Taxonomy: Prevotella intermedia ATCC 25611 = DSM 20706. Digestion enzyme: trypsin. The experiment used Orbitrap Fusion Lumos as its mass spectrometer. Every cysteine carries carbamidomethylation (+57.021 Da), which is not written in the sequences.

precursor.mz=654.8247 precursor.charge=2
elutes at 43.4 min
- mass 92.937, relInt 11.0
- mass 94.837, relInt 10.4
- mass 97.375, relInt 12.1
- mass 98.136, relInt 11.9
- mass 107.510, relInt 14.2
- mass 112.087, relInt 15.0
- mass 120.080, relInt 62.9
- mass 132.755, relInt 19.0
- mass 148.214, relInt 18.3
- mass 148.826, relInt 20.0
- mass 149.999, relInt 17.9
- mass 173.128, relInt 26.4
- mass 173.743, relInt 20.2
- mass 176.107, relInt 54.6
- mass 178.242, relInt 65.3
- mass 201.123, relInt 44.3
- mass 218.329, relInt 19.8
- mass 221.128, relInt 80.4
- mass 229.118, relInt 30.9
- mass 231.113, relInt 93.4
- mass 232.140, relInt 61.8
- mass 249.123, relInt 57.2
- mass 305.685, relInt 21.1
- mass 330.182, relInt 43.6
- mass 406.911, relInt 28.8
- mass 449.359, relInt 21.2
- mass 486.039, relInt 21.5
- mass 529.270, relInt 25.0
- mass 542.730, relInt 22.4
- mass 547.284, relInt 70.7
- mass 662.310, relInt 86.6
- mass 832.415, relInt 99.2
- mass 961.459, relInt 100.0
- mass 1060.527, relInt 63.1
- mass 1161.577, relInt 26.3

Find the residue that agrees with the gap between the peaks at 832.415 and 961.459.
Difference 129.044, in line with glutamate (E) (residue mass 129.043).

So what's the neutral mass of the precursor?
Taking the proton mass 1.00728 off the m/z and then multiplying by 2 gives 1307.635 Da.

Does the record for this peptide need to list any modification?
No reportable modification.

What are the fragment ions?
| m/z | ion |
|---|---|
| 112.087 | imm(R-17) |
| 120.080 | imm(F) |
| 173.128 | internal TV-28 |
| 201.123 | internal TV |
| 221.128 | a2 |
| 229.118 | internal VE |
| 231.113 | b2-18 |
| 232.140 | y2 |
| 249.123 | b2 |
| 330.182 | b3-18 |
| 529.270 | y5-18 |
| 547.284 | y5 |
| 662.310 | y6 |
| 832.415 | y8 |
| 961.459 | y9 |
| 1060.527 | y10 |
| 1161.577 | y11 |

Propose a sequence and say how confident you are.
FTVEGLDLSDGR
Estimated confidence: high

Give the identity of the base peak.
Peak at m/z 961.459, assigned y9: the last 9 residues (EGLDLSDGR), charge 1+.

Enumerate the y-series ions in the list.
y2, y5, y6, y8, y9, y10 and y11.

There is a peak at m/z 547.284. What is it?
That's y5 at m/z 547.284, in other words the last 5 residues (LSDGR), charge 1+.

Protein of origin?
Collagen-binding protein (CTM59_07525, A0A2M8TJ92), residues 186 to 197; it is shared, with other genes numbering 12.